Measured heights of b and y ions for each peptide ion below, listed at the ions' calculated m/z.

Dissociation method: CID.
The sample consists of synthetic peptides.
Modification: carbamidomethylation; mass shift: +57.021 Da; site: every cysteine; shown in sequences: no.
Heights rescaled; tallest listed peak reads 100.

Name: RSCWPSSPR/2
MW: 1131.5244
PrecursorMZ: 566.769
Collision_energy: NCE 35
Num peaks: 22
175.119 18 y1
244.140 8 b2
272.148 18 y5++
272.172 18 y2
295.629 2 b4++
344.155 2 b5++
359.204 17 y3
365.188 2 y6++
404.171 17 b3
431.187 3 b7++
445.203 13 y7++
446.236 8 y4
479.714 5 b8++
543.289 100 y5
590.250 46 b4
687.303 12 b5
729.368 34 y6
774.335 30 b6
861.367 75 b7
889.398 29 y7
958.420 26 b8
976.431 56 y8

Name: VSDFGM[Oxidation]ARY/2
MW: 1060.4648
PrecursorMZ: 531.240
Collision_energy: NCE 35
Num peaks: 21
182.081 8 y1
187.108 19 b2
278.631 1 y4++
302.135 24 b3
307.142 1 y5++
338.182 14 y2
380.676 4 y6++
409.219 24 y3
438.189 32 y7++
440.703 73 b8++
449.203 22 b4
481.705 26 y8++
506.225 6 b5
556.255 15 y4
613.276 100 y5
653.260 8 b6
724.297 7 b7
760.345 55 y6
875.372 94 y7
880.398 20 b8
962.404 28 y8

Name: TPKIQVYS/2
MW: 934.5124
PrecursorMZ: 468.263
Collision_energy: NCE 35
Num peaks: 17
199.108 1 b2
269.113 21 y2
284.676 1 b5++
327.203 1 b3
334.211 7 b6++
368.182 3 y3
369.213 1 y6++
415.742 100 b7++
417.740 4 y7++
440.287 16 b4
496.240 1 y4
568.345 6 b5
609.324 1 y5
667.414 60 b6
737.419 2 y6
830.477 11 b7
834.472 1 y7

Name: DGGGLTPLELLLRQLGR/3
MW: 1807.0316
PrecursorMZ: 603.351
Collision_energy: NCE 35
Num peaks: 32
173.056 1 b2
173.116 1 y3++
175.119 1 y1
230.077 2 b3
232.140 1 y2
287.099 4 b4
315.196 1 y5++
345.224 1 y3
400.183 11 b5
428.280 1 y7++
473.283 5 y4
484.822 2 y8++
501.230 5 b6
549.343 1 y9++
598.283 1 b7
629.384 1 y5
654.411 21 y11++
668.385 1 b13++
704.935 100 y12++
711.367 1 b8
732.414 1 b14++
742.468 1 y6
761.477 15 y13++
789.988 14 y14++
817.467 1 b16++
818.499 17 y15++
840.410 1 b9
855.552 1 y7
953.494 1 b10
968.636 1 y8
1097.679 1 y9
1179.662 1 b12